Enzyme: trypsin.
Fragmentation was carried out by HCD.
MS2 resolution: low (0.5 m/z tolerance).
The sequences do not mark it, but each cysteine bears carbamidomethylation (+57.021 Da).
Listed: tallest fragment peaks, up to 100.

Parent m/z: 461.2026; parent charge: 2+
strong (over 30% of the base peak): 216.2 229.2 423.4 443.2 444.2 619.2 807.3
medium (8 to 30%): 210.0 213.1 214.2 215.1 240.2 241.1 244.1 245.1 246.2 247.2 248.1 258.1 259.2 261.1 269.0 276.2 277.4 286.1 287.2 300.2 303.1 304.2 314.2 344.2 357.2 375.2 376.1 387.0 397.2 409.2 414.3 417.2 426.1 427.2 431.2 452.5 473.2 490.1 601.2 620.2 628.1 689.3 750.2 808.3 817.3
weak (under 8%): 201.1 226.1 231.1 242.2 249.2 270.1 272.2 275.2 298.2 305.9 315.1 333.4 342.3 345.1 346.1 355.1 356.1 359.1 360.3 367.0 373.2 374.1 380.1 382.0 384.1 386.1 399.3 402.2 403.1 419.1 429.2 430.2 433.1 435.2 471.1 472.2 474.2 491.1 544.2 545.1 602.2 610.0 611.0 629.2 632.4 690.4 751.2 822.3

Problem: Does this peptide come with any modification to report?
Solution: Nope.

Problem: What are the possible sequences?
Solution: NGMEDVEK
Conf.: high, 99%
Alternative assignments: none

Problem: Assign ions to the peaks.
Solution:
276.2 y2
375.2 y3
490.1 y4
619.2 y5
750.2 y6
807.3 y7
303.1 b3
472.2 y4-H2O
601.2 y5-H2O
628.1 b6-H2O
376.1 y3 iso1
491.1 y4 iso1
620.2 y5 iso1
751.2 y6 iso1
808.3 y7 iso1